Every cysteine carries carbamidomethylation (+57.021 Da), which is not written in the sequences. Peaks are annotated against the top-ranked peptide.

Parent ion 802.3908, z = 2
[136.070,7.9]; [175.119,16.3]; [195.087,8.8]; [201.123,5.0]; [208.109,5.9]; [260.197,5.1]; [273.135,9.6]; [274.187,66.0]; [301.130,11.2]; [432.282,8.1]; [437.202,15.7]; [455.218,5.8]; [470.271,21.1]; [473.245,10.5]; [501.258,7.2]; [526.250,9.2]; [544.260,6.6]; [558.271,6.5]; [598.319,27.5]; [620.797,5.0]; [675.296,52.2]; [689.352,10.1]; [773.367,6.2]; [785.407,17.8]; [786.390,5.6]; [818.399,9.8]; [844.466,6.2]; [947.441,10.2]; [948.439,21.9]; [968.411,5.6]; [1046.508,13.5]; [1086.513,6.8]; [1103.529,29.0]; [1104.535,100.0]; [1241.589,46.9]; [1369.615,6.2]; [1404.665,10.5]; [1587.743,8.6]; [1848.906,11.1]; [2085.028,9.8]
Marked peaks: y1 +R (175.12), y2 +V (274.19), y6 (689.35), y7 +E (818.40), y8 +E (947.44), y9 +V (1046.51), y10 +G (1103.53), y11(2+) +H (620.80), b2 +VT (201.12), b5 +YHG (558.27), y10-NH3 (1086.51)
Top hit: VTYHGVEEAQTDVR (confidence 99%)
Modifications: none | Molecular formula: C68H106N20O25 | Calculated monoisotopic mass: 1602.7638 Da | Mass error: +2.0 ppm | Explained intensity: 28% | Bonds covered: 9 of 13 | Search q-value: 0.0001 | Precursor neutral mass: 1602.767 Da

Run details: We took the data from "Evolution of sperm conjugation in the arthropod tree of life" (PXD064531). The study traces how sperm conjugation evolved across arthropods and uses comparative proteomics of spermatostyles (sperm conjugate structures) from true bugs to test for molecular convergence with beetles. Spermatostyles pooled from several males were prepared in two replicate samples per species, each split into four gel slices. Experimental condition: organism: Cuerna striata; material: spermatostyles (pooled from several males); extract: SDS-PAGE gel slice, in-gel tryptic digest; fraction: gel slice 2. The proteins were cleaved with trypsin. MS/MS acquired on Orbitrap Fusion Lumos.